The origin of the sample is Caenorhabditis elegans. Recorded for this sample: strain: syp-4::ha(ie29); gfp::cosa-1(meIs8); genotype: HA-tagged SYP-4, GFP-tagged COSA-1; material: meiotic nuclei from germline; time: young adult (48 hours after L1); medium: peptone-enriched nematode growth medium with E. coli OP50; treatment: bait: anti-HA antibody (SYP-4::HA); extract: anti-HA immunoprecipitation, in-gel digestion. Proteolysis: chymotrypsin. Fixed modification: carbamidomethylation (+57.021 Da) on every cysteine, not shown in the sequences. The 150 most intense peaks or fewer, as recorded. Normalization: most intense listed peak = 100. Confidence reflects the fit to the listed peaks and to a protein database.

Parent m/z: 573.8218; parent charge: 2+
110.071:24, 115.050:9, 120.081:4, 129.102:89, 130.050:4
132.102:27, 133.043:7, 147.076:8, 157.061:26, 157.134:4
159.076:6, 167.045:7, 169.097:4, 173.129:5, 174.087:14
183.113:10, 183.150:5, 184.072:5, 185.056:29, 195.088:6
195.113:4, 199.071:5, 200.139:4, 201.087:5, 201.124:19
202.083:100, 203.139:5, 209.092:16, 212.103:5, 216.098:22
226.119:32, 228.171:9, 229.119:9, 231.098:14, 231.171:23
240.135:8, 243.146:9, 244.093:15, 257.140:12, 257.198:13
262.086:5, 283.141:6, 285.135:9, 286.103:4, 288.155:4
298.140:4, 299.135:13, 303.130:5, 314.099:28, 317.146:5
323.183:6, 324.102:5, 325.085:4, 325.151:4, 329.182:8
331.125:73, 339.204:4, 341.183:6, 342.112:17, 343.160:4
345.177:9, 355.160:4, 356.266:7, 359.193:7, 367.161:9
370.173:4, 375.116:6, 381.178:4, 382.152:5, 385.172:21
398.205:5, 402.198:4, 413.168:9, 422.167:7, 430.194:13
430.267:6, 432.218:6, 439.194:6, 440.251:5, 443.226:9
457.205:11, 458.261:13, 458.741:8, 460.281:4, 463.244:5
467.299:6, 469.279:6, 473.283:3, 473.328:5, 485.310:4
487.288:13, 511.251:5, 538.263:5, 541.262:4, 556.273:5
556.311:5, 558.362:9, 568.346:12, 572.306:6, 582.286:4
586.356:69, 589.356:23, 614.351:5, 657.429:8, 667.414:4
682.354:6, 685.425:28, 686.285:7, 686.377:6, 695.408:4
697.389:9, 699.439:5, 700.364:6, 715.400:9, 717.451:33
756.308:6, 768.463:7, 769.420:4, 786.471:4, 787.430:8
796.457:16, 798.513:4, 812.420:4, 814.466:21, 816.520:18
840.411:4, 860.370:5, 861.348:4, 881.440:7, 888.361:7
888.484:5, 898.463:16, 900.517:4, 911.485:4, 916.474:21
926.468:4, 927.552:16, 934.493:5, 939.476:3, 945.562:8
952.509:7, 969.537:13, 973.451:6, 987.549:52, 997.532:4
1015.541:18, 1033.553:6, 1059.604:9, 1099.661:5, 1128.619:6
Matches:
* SNEVKKTEVL (99%)
Mods: none
Calculated mass: 1145.6292 Da
Precursor mass error: -0.1 ppm
Explained intensity: 39%
Cleavages seen: 9 of 9
Species: Caenorhabditis elegans
Neutral mass: 1145.629 Da
Stretches of unproven order: none
Marked peaks: 132.102 -> y1, 174.087 -> a2, 184.072 -> b2-H2O, 185.056 -> b2-NH3, 202.083 -> b2, 231.171 -> y2, 303.130 -> a3, 314.099 -> b3-NH3, 325.151 -> int. NEV-H2O, 331.125 -> b3, 341.183 -> int. KTE-H2O, 343.160 -> int. NEV, 356.266 -> int. VKK, 359.193 -> int. KTE, 402.198 -> a4, 413.168 -> b4-NH3, 430.194 -> b4, 458.261 -> int. KTEV, 458.741 -> b8++, 473.283 -> y8++, 485.310 -> int. EVKK, 487.288 -> int. KKTE, 541.262 -> b5-NH3, 589.356 -> y5, 686.377 -> b6, 699.439 -> y6-H2O, 717.451 -> y6, 769.420 -> b7-H2O, 787.430 -> b7, 798.513 -> y7-H2O, 816.520 -> y7, 888.484 -> a8, 898.463 -> b8-H2O, 916.474 -> b8, 927.552 -> y8-H2O, 945.562 -> y8, 987.549 -> a9, 997.532 -> b9-H2O, 1015.541 -> b9, 1059.604 -> y9